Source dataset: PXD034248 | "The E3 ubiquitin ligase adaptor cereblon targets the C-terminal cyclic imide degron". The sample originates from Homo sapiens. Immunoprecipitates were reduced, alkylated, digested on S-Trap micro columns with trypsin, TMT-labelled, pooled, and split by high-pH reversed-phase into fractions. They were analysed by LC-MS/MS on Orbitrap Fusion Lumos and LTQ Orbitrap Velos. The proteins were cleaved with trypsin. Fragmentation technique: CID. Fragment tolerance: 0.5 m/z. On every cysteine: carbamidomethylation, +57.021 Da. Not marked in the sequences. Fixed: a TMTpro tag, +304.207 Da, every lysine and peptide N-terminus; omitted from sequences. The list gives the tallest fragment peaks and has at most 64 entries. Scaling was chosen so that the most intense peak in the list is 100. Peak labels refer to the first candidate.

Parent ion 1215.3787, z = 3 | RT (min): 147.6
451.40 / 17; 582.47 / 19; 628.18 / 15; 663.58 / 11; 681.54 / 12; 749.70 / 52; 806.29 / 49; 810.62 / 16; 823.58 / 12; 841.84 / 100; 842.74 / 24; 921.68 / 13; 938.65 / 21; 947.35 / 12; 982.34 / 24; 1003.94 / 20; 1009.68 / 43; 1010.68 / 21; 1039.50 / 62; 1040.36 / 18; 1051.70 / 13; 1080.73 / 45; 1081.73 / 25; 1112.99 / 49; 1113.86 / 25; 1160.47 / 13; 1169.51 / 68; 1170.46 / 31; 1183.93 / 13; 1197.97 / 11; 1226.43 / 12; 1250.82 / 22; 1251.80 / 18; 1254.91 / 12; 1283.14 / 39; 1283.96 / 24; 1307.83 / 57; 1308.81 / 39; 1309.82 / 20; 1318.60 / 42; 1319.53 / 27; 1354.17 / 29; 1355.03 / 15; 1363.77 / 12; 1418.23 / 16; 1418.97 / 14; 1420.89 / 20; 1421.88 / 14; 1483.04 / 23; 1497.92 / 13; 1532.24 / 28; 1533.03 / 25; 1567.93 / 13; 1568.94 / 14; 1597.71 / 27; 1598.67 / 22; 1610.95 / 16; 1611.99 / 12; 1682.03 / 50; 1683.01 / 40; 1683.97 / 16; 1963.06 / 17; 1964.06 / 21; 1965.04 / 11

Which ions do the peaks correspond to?
451.40 (y1); 582.47 (y2); 681.54 (y3); 810.62 (y4); 938.65 (y5); 1009.68 (y6); 1080.73 (y7); 1250.82 (y9); 1307.83 (y10); 1420.89 (y11); 1567.93 (y12); 1963.06 (y16); 982.34 (y16++); 921.68 (b3); 1183.93 (b5); 1254.91 (b6); 628.18 (b6++); 1497.92 (b9); 749.70 (b9++); 1610.95 (b10); 806.29 (b10++); 1682.03 (b11); 841.84 (b11++); 1003.94 (b14++); 1039.50 (b15++); 1112.99 (b16++); 1169.51 (b17++); 1197.97 (b18++); 1226.43 (b19++); 1283.14 (b20++); 1318.60 (b21++); 1354.17 (b22++); 1418.23 (b23++); 1532.24 (b25++); 1597.71 (b26++); 663.58 (b7++ or y3-H2O); 1160.47 (y20++ or b17-H2O++); 1010.68 (y6 M+1); 1081.73 (y7 M+1); 1251.80 (y9 M+1); 1308.81 (y10 M+1); 1421.88 (y11 M+1); 1568.94 (y12 M+1); 1611.99 (b10 M+1); 1683.01 (b11 M+1); 1964.06 (y16 M+1)

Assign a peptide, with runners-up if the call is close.
KLAYVAAGDLAPINAFIGGLAAQEVMK - near certain, 99%

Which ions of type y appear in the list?
y1, y2, y3, y4, y5, y6, y7, y9, y10, y11, y12 and y16.